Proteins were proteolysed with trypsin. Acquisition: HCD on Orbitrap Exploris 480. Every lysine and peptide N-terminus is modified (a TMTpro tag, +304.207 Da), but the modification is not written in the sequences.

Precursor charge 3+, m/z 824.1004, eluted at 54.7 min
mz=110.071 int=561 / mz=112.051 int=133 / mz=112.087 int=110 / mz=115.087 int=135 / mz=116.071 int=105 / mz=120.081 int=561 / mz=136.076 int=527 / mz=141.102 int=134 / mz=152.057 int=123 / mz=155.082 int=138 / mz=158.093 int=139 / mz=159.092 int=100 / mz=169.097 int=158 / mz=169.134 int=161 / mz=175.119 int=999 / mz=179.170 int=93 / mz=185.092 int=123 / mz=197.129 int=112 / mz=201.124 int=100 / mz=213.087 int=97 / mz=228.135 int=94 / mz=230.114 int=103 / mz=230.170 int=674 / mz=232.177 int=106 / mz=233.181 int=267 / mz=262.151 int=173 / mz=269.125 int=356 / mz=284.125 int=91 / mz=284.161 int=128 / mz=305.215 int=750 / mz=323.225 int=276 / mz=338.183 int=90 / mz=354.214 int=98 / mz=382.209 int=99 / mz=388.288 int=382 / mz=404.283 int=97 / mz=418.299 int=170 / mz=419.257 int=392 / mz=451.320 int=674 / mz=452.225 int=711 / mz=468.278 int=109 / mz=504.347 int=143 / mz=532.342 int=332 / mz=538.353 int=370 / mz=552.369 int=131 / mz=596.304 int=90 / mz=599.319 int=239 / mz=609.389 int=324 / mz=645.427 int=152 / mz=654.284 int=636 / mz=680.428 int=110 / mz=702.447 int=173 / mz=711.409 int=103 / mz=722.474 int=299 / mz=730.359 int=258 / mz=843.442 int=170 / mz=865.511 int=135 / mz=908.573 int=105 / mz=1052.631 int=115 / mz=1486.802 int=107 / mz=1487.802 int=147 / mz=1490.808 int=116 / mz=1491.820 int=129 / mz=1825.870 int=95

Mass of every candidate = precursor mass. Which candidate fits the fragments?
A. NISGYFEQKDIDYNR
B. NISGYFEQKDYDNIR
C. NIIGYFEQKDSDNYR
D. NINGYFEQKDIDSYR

C: NIIGYFEQKDSDNYR. b and y ions matched: 5 for A, 3 for B, 10 for C and 4 for D.

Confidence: 99%
Peak annotations: 112.087 = imm. R-17 | 120.081 = imm. F | 136.076 = imm. Y | 158.093 = y1-17 | 175.119 = y1 | 305.215 = whole tag | 338.183 = y2 | 419.257 = b1 | 452.225 = y3 | 504.347 = a2 | 532.342 = b2 | 645.427 = b3 | 654.284 = y5 | 702.447 = b4 | 865.511 = b5 | 1825.870 = y12